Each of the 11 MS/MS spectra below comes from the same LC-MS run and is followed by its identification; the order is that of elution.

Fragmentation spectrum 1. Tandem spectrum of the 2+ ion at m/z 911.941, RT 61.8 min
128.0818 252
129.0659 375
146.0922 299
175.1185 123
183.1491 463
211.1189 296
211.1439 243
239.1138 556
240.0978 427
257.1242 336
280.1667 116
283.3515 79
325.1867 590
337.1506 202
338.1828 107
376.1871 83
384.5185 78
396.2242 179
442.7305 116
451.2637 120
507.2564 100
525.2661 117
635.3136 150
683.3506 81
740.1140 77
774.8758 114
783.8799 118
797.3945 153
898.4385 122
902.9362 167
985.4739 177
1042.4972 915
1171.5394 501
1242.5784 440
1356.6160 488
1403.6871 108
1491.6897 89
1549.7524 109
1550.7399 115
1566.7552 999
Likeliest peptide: QQPLNAEGSTNTMLYR
Probability: 99%
Lower-ranked matches: n/a
Peak labels: 175.1185 = y1; 338.1828 = y2; 451.2637 = y3; 683.3506 = y5; 797.3945 = y6; 898.4385 = y7; 985.4739 = y8; 1042.4972 = y9; 1171.5394 = y10; 1242.5784 = y11; 1356.6160 = y12; 1566.7552 = y14; 783.8799 = y14 2+; 257.1242 = b2; 774.8758 = y14-H2O 2+; 239.1138 = b2-H2O; 240.0978 = b2-NH3; 337.1506 = b3-NH3; 635.3136 = b6-NH3; 902.9362 = p-H2O 2+; 183.1491 = internal PL-CO; 211.1439 = internal PL; 325.1867 = internal PLN; 396.2242 = internal PLNA; 525.2661 = internal PLNAE

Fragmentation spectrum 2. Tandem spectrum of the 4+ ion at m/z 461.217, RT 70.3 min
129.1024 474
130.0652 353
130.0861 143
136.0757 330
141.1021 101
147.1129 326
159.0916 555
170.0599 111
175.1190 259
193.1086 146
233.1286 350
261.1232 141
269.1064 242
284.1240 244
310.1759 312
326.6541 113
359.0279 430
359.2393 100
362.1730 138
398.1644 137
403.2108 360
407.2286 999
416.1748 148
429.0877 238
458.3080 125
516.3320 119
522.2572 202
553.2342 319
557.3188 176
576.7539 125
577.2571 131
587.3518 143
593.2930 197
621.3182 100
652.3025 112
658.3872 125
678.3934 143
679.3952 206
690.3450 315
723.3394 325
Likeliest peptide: HMFHVAWQDPADPYK
Probability: 99%
Lower-ranked matches: n/a
Peak labels: 147.1129 = y1; 310.1759 = y2; 407.2286 = y3; 522.2572 = y4; 593.2930 = y5; 690.3450 = y6; 269.1064 = b2; 416.1748 = b3; 553.2342 = b4; 652.3025 = b5; 326.6541 = b5 2+; 723.3394 = b6; 362.1730 = b6 2+; 576.7539 = b9 2+; 129.1024 = y1-H2O; 130.0861 = y1-NH3; 398.1644 = b3-H2O; 233.1286 = internal PY-CO; 261.1232 = internal PY; 284.1240 = internal DPA; 136.0757 = imm(Y); 159.0916 = imm(W); 577.2571 = b9 2+ 13C

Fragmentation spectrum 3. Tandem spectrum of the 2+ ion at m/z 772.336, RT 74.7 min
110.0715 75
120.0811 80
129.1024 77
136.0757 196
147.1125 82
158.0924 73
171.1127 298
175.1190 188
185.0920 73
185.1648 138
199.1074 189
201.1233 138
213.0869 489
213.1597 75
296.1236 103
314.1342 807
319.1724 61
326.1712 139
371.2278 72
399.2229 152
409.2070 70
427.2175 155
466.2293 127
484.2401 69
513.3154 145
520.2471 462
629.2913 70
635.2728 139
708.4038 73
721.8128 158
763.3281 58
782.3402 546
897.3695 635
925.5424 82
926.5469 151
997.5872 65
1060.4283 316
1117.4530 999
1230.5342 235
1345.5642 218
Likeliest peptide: TPDLGYDFDSNSGR
Probability: 99%
Lower-ranked matches: n/a
Peak labels: 175.1190 = y1; 319.1724 = y3; 520.2471 = y5; 635.2728 = y6; 782.3402 = y7; 897.3695 = y8; 1060.4283 = y9; 1117.4530 = y10; 1230.5342 = y11; 1345.5642 = y12; 721.8128 = y13 2+; 199.1074 = b2; 314.1342 = b3; 427.2175 = b4; 484.2401 = b5; 158.0924 = y1-NH3; 296.1236 = b3-H2O; 409.2070 = b4-H2O; 466.2293 = b5-H2O; 629.2913 = b6-H2O; 171.1127 = a2; 399.2229 = a4; 763.3281 = p-H2O 2+; 185.0920 = internal PD-CO; 213.0869 = internal PD; 326.1712 = internal PDL; 120.0811 = imm(F); 136.0757 = imm(Y)

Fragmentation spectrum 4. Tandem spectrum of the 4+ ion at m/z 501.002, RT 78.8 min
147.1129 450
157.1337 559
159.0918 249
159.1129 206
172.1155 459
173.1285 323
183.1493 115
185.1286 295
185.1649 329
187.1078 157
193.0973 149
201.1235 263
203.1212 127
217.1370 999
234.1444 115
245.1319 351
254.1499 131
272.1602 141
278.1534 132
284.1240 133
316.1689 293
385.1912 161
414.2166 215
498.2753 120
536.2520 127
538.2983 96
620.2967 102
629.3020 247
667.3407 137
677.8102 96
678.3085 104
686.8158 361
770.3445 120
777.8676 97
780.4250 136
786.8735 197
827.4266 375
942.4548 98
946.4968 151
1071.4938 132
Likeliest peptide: MIALSIDSVEDHRNWSK
Probability: 99%
Lower-ranked matches: n/a
Peak labels: 147.1129 = y1; 234.1444 = y2; 827.4266 = y6; 414.2166 = y6 2+; 942.4548 = y7; 1071.4938 = y8; 536.2520 = y8 2+; 629.3020 = y10 2+; 686.8158 = y11 2+; 786.8735 = y13 2+; 245.1319 = b2; 316.1689 = b3; 620.2967 = y10-H2O 2+; 677.8102 = y11-H2O 2+; 678.3085 = y11-NH3 2+; 777.8676 = y13-H2O 2+; 498.2753 = b5-H2O; 217.1370 = a2; 157.1337 = internal IA-CO; 159.1129 = internal SV-CO; 173.1285 = internal LS-CO; 185.1286 = internal IA; 187.1078 = internal SV; 201.1235 = internal LS; 254.1499 = internal ALS-H2O; 272.1602 = internal ALS; 159.0918 = imm(W)

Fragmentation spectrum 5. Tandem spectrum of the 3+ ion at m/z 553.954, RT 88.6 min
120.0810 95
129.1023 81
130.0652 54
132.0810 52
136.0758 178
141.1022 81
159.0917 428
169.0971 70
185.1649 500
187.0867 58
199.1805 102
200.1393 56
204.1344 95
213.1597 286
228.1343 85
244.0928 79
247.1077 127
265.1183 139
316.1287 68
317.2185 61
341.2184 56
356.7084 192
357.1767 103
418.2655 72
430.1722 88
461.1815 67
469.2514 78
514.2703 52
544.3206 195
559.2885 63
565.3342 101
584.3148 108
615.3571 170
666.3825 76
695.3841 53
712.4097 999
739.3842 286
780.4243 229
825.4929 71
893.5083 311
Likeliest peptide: EYWENLLPASGRPK
Probability: 90%
Lower-ranked matches: n/a
Peak labels: 544.3206 = y5; 615.3571 = y6; 712.4097 = y7; 356.7084 = y7 2+; 825.4929 = y8; 129.1023 = y1-H2O; 695.3841 = y7-NH3; 461.1815 = b3-H2O; 265.1183 = a2; 141.1022 = internal PA-CO; 169.0971 = internal PA; 200.1393 = internal NL-CO; 228.1343 = internal NL; 244.0928 = internal EN; 316.1287 = internal WE; 341.2184 = internal NLL; 357.1767 = internal ENL; 430.1722 = internal WEN; 469.2514 = internal PASGR; 136.0758 = imm(Y); 159.0917 = imm(W)
Likely co-fragmented peptide: VLINTFTIGK (2+, m/z 553.33): 204.1344 = y2; 213.1597 = b2; 317.2185 = y3; 418.2655 = y4; 565.3342 = y5; 666.3825 = y6; 780.4243 = y7; 893.5083 = y8

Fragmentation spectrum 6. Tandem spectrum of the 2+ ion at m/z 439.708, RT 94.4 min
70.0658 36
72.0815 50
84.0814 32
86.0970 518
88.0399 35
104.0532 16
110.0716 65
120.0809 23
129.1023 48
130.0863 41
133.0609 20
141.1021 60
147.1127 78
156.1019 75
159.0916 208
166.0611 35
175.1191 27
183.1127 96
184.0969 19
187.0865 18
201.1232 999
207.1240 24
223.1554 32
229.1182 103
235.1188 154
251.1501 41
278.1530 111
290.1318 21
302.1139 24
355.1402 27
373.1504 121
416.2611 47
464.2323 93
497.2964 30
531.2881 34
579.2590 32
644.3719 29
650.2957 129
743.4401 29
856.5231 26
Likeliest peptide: DIADWMK
Probability: 99%
Lower-ranked matches: n/a
Peak labels: 147.1127 = y1; 278.1530 = y2; 464.2323 = y3; 579.2590 = y4; 290.1318 = y4 2+; 650.2957 = y5; 229.1182 = b2; 129.1023 = y1-H2O; 130.0863 = y1-NH3; 88.0399 = a1; 201.1232 = a2; 302.1139 = internal DW; 373.1504 = internal ADW; 84.0814 = imm(K-NH3); 86.0970 = imm(L/I); 104.0532 = imm(M); 159.0916 = imm(W)
Likely co-fragmented peptide: LDPHLVLDQLR (3+, m/z 440.25): 175.1191 = y1; 416.2611 = y3; 531.2881 = y4; 644.3719 = y5; 743.4401 = y6; 856.5231 = y7

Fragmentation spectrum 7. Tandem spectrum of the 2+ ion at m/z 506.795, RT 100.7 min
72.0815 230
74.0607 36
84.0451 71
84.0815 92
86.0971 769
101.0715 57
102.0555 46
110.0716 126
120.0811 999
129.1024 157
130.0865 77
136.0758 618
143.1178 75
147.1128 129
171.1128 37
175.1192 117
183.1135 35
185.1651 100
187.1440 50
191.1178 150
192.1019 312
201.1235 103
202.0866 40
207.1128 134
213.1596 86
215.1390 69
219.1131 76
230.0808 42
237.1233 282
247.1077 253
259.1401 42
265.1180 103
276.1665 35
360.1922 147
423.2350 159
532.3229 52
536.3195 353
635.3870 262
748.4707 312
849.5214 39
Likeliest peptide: YTLVLFTR
Probability: 99%
Lower-ranked matches: n/a
Peak labels: 175.1192 = y1; 276.1665 = y2; 423.2350 = y3; 536.3195 = y4; 635.3870 = y5; 748.4707 = y6; 849.5214 = y7; 265.1180 = b2; 259.1401 = y2-NH3; 247.1077 = b2-H2O; 360.1922 = b3-H2O; 237.1233 = a2; 185.1651 = internal LV-CO; 187.1440 = internal TL-CO; 213.1596 = internal LV; 215.1390 = internal TL; 72.0815 = imm(V); 74.0607 = imm(T); 86.0971 = imm(L/I); 120.0811 = imm(F); 136.0758 = imm(Y)

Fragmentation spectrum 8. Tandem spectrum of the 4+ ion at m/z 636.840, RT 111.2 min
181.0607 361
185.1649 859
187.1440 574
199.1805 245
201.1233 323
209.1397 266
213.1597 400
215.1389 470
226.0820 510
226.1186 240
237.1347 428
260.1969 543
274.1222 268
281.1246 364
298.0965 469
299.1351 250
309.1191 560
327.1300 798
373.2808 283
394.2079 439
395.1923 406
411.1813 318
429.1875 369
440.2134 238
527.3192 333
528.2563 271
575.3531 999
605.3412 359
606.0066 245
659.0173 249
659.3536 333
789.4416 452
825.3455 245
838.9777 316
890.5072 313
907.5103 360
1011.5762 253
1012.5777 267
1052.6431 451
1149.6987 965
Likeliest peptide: ENTLIC[+57.0215]HVSGFHPPNINIQLLK
Probability: 90%
Lower-ranked matches: n/a
Peak labels: 260.1969 = y2; 373.2808 = y3; 187.1440 = y3 2+; 1052.6431 = y9; 1149.6987 = y10; 575.3531 = y10 2+; 789.4416 = y14 2+; 838.9777 = y15 2+; 907.5103 = y16 2+; 605.3412 = y16 3+; 226.0820 = b2-H2O; 327.1300 = b3-H2O; 440.2134 = b4-H2O; 209.1397 = internal HV-CO; 215.1389 = internal TL; 237.1347 = internal HV; 274.1222 = internal IC[+57.0215]; 298.0965 = internal C[+57.0215]H; 411.1813 = internal IC[+57.0215]H; 429.1875 = internal SGFH

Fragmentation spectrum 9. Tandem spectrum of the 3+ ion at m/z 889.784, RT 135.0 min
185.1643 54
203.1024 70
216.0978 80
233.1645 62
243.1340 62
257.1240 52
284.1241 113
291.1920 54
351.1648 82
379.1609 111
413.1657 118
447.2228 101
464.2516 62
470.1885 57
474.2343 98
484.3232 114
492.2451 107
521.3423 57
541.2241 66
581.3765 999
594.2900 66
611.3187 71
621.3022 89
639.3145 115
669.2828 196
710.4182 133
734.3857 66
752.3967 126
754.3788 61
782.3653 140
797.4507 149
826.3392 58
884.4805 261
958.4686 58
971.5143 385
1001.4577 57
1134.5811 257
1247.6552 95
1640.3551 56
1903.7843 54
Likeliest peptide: SGAYLFLPGEEGAQLYSSSEPPLVR
Probability: 99%
Lower-ranked matches: n/a
Peak labels: 484.3232 = y4; 581.3765 = y5; 291.1920 = y5 2+; 710.4182 = y6; 797.4507 = y7; 884.4805 = y8; 971.5143 = y9; 1134.5811 = y10; 1247.6552 = y11; 958.4686 = y18 2+; 216.0978 = b3; 379.1609 = b4; 492.2451 = b5; 639.3145 = b6; 752.3967 = b7; 474.2343 = b5-H2O; 621.3022 = b6-H2O; 734.3857 = b7-H2O; 351.1648 = a4; 464.2516 = a5; 611.3187 = a6; 257.1240 = internal GAQ; 284.1241 = internal PGE; 413.1657 = internal PGEE; 470.1885 = internal PGEEG; 541.2241 = internal PGEEGA

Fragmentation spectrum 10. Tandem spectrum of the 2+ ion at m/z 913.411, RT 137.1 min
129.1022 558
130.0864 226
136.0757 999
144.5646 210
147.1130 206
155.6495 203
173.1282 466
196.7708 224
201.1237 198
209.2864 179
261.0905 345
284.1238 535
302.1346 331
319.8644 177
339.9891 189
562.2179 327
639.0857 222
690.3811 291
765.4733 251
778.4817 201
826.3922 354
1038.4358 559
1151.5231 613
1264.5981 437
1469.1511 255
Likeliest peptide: DSVMEILFEQDNEEK
Probability: 90%
Lower-ranked matches: n/a
Peak labels: 147.1130 = y1; 1038.4358 = y8; 1151.5231 = y9; 1264.5981 = y10; 302.1346 = b3; 562.2179 = b5; 129.1022 = y1-H2O; 130.0864 = y1-NH3; 284.1238 = b3-H2O

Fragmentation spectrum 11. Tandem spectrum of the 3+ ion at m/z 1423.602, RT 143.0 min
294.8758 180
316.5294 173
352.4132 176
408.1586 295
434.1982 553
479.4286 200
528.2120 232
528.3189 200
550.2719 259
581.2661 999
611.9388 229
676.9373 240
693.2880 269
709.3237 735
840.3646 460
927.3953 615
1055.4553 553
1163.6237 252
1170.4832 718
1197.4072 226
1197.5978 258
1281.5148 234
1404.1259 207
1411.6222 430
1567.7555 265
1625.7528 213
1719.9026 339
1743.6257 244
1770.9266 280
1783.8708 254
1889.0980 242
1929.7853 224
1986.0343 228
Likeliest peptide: EGVMEFLLANHPLDC[+57.0215]PIC[+57.0215]DQGGEC[+57.0215]DLQDQSMQFGSDR
Probability: 90%
Lower-ranked matches: n/a
Peak labels: 434.1982 = y4; 581.2661 = y5; 709.3237 = y6; 840.3646 = y7; 927.3953 = y8; 1055.4553 = y9; 1170.4832 = y10; 1411.6222 = y12; 693.2880 = b6; 1281.5148 = y11-NH3; 528.2120 = b5-H2O; 408.1586 = internal MEF

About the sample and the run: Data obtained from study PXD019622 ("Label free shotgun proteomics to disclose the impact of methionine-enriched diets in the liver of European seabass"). Sampled organism(s): Dicentrarchus labrax. The sample was digested using trypsin. MS/MS acquired on Q Exactive.